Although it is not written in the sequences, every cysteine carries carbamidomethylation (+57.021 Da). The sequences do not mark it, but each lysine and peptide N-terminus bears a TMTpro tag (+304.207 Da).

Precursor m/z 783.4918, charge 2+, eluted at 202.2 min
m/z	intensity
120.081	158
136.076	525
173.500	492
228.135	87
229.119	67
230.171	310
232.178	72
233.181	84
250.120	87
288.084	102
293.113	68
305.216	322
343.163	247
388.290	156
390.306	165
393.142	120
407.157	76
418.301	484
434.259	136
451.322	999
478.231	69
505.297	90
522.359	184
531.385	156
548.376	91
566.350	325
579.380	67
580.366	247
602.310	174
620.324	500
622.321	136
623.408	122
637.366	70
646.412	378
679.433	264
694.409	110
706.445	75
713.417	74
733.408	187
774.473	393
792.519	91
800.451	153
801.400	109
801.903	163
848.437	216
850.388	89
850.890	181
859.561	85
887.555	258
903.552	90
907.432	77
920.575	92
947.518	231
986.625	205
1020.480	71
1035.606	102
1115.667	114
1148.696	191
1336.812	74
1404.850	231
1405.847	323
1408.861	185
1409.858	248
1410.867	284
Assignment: LLDQIVEK - almost certain
Mods: only the fixed ones; Formula: C59[13C]14H126N12[15N]4O20; Calculated mass: 1564.9685 Da; Precursor mass error: +0.3 ppm; Bond coverage: 7 of 7; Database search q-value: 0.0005; Protein match: Far upstream element-binding protein 1 (Fubp1, Q91WJ8); Measured neutral mass: 1564.969 Da; Order not fixed by the main ion series: none
Assigned peaks:
120.081	158	unknown
136.076	525	unknown
173.500	492	unknown
228.135	87	unknown
229.119	67	unknown
230.171	310	unknown
232.178	72	unknown
233.181	84	unknown
250.120	87	unknown
288.084	102	unknown
293.113	68	unknown
305.216	322	tag ion
343.163	247	unknown
388.290	156	unknown
390.306	165	a1
393.142	120	unknown
407.157	76	unknown
418.301	484	b1
434.259	136	unknown
451.322	999	y1
478.231	69	unknown
505.297	90	unknown
522.359	184	unknown
531.385	156	b2
548.376	91	unknown
566.350	325	unknown
579.380	67	unknown
580.366	247	y2
602.310	174	unknown
620.324	500	unknown
622.321	136	unknown
623.408	122	unknown
637.366	70	unknown
646.412	378	b3
679.433	264	y3
694.409	110	unknown
706.445	75	unknown
713.417	74	unknown
733.408	187	unknown
774.473	393	b4
792.519	91	y4
800.451	153	unknown
801.400	109	unknown
801.903	163	unknown
848.437	216	unknown
850.388	89	unknown
850.890	181	unknown
859.561	85	a5
887.555	258	b5
903.552	90	y5-NH3
907.432	77	unknown
920.575	92	y5
947.518	231	unknown
986.625	205	b6
1020.480	71	unknown
1035.606	102	y6
1115.667	114	b7
1148.696	191	y7
1336.812	74	unknown
1404.850	231	unknown
1405.847	323	unknown
1408.861	185	unknown
1409.858	248	unknown
1410.867	284	unknown

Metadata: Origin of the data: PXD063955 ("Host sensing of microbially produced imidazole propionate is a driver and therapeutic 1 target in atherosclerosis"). Origin (species): Mus musculus. Protein digestion was performed with trypsin. Run on Orbitrap Fusion, fragmented with HCD.